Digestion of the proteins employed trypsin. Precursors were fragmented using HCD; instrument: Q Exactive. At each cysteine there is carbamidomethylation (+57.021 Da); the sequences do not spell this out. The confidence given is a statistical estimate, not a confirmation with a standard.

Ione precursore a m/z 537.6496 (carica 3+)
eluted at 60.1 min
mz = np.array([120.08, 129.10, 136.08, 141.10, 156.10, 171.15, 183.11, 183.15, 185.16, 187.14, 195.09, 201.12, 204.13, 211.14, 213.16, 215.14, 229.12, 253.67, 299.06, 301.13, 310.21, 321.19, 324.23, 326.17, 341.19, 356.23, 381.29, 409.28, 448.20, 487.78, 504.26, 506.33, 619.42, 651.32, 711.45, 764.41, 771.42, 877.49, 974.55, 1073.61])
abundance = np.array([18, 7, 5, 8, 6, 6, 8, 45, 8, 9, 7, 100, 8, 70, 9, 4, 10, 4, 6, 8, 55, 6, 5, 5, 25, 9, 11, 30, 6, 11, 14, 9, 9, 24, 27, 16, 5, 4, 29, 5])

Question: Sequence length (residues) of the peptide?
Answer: 14 amino acid residues.

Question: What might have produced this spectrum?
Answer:
1) DLPLVVPLLFYHGK (very high, 99%)

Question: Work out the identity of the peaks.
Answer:
a2	201.12
int(LP)	211.14
int(PLV)	310.21
int(LP-CO)	183.15
int(PLVV)	409.28
y8	974.55
y3	341.19
y5	651.32
F immonium	120.08
y6	764.41
y4	504.26
y8(2+)	487.78
b2	229.12
int(PLVVP)	506.33
int(PLVVPL)	619.42
int(LV)	213.16
int(YH)	301.13
y2	204.13
int(LV-CO)	185.16
int(HG)	195.09
y1-H2O	129.10
int(FYH)	448.20
Y immonium	136.08
y9	1073.61
int(LPL)	324.23
int(PLLFYH)	771.42
b3	326.17
y7	877.49

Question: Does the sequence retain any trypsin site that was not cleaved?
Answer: It has none.